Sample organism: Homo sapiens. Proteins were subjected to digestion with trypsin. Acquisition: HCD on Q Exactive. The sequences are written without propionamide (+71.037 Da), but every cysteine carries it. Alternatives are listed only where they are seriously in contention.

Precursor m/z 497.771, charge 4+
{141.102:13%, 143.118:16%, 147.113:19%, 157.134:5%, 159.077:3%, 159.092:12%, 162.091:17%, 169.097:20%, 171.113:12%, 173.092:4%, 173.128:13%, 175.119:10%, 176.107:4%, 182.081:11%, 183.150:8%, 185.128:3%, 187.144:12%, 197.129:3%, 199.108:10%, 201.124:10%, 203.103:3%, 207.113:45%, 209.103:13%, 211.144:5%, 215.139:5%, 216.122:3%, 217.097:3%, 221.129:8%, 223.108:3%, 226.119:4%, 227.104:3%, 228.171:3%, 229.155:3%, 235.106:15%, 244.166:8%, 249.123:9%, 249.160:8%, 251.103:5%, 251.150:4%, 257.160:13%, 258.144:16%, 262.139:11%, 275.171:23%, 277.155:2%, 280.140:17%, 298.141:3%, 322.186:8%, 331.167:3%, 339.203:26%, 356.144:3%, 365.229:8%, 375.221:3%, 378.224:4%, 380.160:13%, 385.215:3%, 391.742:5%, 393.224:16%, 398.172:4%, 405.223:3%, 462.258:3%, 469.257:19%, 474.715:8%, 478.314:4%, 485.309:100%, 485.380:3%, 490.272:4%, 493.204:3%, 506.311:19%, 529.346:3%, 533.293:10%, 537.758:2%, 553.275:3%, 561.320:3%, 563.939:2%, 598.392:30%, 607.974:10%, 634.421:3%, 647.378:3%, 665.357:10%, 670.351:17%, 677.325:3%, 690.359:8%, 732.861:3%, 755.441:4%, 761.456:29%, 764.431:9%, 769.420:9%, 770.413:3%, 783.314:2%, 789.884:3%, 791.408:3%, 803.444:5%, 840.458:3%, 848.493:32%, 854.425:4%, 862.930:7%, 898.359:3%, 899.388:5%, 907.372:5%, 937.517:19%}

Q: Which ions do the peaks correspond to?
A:
y(1) +K 147.113
y(2) +D 262.139
y(3) +L 375.221
y(4) +S 462.258
y(5) +A 533.293
y(6) +H 670.351
y(7) +V 769.420
y(7)^2+ 385.215
y(8) +A 840.458
y(9) +P 937.517
y(9)^2+ 469.257
b(2) +LA 185.128
b(4) +AH 393.224
b(5) +L 506.311
b(8) +PAE 803.444
y(5)-H2O^2+ 258.144
a(2) 157.134
a(3) 228.171
a(4) 365.229
a(5) 478.314

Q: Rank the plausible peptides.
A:
1) LAAHLPAEFTPAVHASLDK (confidence 99%)

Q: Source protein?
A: Hemoglobin subunit alpha (HBA1, P69905), residues 110 to 128.

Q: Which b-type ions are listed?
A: b2, b4, b5 and b8.

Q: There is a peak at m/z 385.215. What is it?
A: mz=385.215; ion=y(7)^2+; description=the last 7 residues (VHASLDK), charge 2+